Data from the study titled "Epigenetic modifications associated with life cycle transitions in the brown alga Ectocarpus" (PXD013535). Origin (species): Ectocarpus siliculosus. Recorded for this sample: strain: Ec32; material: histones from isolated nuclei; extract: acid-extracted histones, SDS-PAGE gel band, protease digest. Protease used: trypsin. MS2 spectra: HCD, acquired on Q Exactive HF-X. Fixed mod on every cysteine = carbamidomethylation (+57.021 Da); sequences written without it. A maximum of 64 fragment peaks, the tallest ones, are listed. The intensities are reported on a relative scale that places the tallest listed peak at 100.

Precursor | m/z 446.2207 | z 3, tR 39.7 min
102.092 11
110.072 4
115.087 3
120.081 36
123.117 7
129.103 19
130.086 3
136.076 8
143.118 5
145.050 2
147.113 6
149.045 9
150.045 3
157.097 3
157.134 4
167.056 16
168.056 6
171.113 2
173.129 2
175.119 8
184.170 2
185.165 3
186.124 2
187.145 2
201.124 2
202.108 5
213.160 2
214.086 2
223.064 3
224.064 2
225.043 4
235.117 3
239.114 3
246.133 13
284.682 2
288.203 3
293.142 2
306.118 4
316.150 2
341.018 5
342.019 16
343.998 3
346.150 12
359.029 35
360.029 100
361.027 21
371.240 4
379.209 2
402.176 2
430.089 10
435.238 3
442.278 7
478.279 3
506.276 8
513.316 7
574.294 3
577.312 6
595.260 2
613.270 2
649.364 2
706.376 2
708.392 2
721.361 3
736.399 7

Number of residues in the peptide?
11 residues in total.

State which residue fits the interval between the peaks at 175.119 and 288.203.
The difference is 113.084, which corresponds to leucine or isoleucine (L/I), residue mass 113.084.

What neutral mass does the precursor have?
Result 1335.640 Da; calc: (m/z − 1.00728) × 3.

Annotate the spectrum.
- 175.119: y1+
- 288.203: y2+
- 435.238: y3+
- 506.276: y4+
- 577.312: y5+
- 613.270: b5+
- 371.240: y3-CH4SO+
- 442.278: y4-CH4SO+
- 513.316: y5-CH4SO+
- 595.260: b5-H2O+
- 110.072: imm H
- 120.081: imm F
- 136.076: imm Y

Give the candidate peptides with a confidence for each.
{"NPHTYFAAM(ox)LR": "99%"}

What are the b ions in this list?
b5.